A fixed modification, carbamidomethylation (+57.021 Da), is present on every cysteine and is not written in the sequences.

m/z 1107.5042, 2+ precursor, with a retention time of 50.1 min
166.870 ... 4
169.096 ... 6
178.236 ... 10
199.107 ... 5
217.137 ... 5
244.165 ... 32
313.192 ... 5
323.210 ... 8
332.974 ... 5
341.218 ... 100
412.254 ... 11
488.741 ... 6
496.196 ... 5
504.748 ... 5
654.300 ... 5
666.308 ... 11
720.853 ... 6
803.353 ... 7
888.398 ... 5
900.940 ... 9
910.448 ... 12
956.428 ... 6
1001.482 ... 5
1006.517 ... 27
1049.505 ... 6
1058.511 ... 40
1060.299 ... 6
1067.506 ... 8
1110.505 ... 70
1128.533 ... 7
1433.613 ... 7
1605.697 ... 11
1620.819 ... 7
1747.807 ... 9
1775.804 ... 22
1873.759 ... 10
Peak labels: 244.165 is y2 +PK; 341.218 is y3 +P; 412.254 is y4 +A; 1006.517 is y10; 910.448 is b8; 1873.759 is b17; 323.210 is y3-H2O; 900.940 is y17-H3PO4²⁺; 1110.505 is b10-H3PO4; 1605.697 is b15-H3PO4; 803.353 is b15-H3PO4²⁺; 1775.804 is b17-H3PO4; 888.398 is b17-H3PO4²⁺; 217.137 is a2; 1058.511 is precursor-H3PO4²⁺; 169.096 is int. AP
Proposed sequence: IMAPPERDMS[Phospho]PPEGDVAPPK - 90%
Monoisotopic mass: 2212.9898 Da; Error: +1.8 ppm; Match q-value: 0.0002; Protein's organism: Mus musculus; Neutral mass: 2212.994 Da

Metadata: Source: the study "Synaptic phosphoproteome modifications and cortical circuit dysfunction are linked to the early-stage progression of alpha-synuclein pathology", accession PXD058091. Sample from Mus musculus. Sample details: strain: C57; material: sensorimotor cortex homogenate; treatment: alpha-synuclein preformed fibrils; time: 3 months post-injection; extract: phosphopeptide enrichment (PolyMAC). Protease used: trypsin. Mass spectrometer: Orbitrap Fusion Lumos. Fragmentation method: HCD.